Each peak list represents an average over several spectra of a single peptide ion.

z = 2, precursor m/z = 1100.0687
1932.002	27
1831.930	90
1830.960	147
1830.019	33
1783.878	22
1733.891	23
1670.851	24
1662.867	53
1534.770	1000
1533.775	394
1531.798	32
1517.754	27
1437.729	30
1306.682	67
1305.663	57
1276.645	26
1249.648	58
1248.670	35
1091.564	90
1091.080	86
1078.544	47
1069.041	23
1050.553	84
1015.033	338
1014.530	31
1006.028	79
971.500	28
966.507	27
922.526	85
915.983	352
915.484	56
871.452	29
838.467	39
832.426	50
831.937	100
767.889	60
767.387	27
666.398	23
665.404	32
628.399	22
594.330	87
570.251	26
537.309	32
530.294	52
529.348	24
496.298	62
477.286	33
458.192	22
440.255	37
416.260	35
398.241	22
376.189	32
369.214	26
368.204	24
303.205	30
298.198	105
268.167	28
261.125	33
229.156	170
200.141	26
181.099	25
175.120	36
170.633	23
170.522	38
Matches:
  VAPTPAKPMGPN(+0.98)DYMVIGLAR (0.99)
Elemental formula: C98H159N25O28S2 | Calculated monoisotopic mass: 2198.1228 Da | Share of listed intensity explained: 64% | Cleavages seen: 14 of 20 | Order not shown by the fragments: P11-D13, Y14-V16, G18-A20
Peak assignments:
175.120 → y1
200.141 → int AK
268.167 → b3
369.214 → b4
398.241 → int TPAK
416.260 → y4
529.348 → y5
537.309 → b6
665.404 → b7
666.398 → b7 iso1
767.889 → y14++
831.937 → y15++
832.426 → y15++ iso1
915.983 → y17++
922.526 → y8
966.507 → y18++
1006.028 → y19-H2O++
1015.033 → y19++
1050.553 → y20++
1091.080 → precursor-H2O++
1091.564 → precursor-NH3++
1249.648 → y11
1306.682 → y12
1437.729 → y13
1517.754 → y14-NH3
1534.770 → y14
1662.867 → y15
1670.851 → b16
1733.891 → y16
1783.878 → b17
1830.960 → y17
1932.002 → y18

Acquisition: The sample originates from Escherichia coli. The method of fragmentation was HCD.